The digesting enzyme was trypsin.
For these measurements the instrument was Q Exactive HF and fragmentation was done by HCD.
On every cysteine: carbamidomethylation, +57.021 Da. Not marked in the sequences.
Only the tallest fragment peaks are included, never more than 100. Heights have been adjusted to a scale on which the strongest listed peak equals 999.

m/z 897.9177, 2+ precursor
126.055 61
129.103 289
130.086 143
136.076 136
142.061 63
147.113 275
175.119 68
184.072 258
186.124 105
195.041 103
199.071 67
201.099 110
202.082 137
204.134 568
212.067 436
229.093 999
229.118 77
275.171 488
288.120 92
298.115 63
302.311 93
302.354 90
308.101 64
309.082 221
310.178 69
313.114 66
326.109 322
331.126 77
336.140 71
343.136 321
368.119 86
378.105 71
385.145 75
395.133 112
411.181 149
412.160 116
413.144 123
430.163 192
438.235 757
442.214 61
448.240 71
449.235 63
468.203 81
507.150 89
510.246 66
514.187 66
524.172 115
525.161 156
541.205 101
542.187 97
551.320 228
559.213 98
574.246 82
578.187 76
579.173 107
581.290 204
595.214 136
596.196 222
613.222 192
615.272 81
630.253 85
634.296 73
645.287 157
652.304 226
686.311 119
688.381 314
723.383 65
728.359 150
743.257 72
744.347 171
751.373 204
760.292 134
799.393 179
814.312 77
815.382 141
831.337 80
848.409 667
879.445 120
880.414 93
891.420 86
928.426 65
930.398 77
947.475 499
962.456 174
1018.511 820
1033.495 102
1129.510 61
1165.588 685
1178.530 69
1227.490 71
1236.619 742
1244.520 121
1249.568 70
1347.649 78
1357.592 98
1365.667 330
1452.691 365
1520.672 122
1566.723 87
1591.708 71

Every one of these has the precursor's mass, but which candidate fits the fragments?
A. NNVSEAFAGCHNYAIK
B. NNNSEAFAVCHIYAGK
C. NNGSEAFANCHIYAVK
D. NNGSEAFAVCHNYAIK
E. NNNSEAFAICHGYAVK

The answer is B.

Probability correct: 0.99
Fragment assignments: {"147.113": "y(1)", "204.134": "y(2)", "275.171": "y(3)", "438.235": "y(4)", "551.320": "y(5)", "688.381": "y(6)", "848.409": "y(7)", "947.475": "y(8)", "1018.511": "y(9)", "1165.588": "y(10)", "1236.619": "y(11)", "1365.667": "y(12)", "1452.691": "y(13)", "1566.723": "y(14)", "229.093": "b(2)", "343.136": "b(3)", "430.163": "b(4)", "559.213": "b(5)", "630.253": "b(6)", "1244.520": "b(11)", "1357.592": "b(12)", "1520.672": "b(13)", "1591.708": "b(14)", "129.103": "y(1)-H2O", "130.086": "y(1)-NH3", "186.124": "y(2)-H2O", "1347.649": "y(12)-H2O", "212.067": "b(2)-NH3", "326.109": "b(3)-NH3", "412.160": "b(4)-H2O", "413.144": "b(4)-NH3", "541.205": "b(5)-H2O", "542.187": "b(5)-NH3", "613.222": "b(6)-NH3", "760.292": "b(7)-NH3", "831.337": "b(8)-NH3", "930.398": "b(9)-NH3", "1227.490": "b(11)-NH3", "201.099": "a(2)", "184.072": "int NS-H2O", "202.082": "int NS", "288.120": "int SEA", "313.114": "int NSE-H2O", "331.126": "int NSE", "411.181": "int CHI", "468.203": "int AVCH", "510.246": "int VCHI", "574.246": "int CHIY", "136.076": "imm. Y"}